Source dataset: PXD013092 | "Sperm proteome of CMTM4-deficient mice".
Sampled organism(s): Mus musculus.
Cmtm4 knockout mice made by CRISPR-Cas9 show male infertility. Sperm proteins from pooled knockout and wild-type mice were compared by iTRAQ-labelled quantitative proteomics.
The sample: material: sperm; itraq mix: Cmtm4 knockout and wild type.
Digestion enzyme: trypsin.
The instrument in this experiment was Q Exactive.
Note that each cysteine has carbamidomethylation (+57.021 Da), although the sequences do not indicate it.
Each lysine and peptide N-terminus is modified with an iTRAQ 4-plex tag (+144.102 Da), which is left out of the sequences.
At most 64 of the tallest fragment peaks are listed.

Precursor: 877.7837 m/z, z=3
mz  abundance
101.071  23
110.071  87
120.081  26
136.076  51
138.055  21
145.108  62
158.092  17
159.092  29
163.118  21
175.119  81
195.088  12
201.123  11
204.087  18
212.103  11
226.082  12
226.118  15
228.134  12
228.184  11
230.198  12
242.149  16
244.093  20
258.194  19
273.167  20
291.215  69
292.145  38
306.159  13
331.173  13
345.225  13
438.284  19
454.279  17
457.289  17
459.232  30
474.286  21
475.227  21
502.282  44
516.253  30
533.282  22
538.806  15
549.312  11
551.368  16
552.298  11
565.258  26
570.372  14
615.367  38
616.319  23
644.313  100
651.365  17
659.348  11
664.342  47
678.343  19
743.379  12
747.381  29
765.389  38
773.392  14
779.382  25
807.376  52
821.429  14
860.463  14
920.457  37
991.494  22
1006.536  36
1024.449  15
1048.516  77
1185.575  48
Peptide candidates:
- LSFGDTLQVQNVHGAFNALGGADR (confidence 99%)
Theoretical neutral mass: 2630.3323 Da | Bonds covered: 14 of 23 | Species: Mus musculus | Precursor neutral mass: 2630.329 Da
Peak assignments: 101.071: imm Q; 110.071: imm H; 120.081: imm F; 145.108: whole tag; 158.092: y1-NH3+; 175.119: y1+; 195.088: internal HG; 228.134: internal QV; 230.198: a1+; 242.149: internal LQ; 244.093: internal GAD; 258.194: b1+; 345.225: b2+; 474.286: b3-H2O+; 475.227: y5+; 516.253: y11-NH3++; 549.312: b4+; 659.348: y7+; 664.342: b5+; 747.381: b6-H2O+; 765.389: b6+; 773.392: y8+; 860.463: b7-H2O+; 920.457: y9+; 991.494: y10+; 1006.536: b8+; 1048.516: y11+; 1185.575: y12+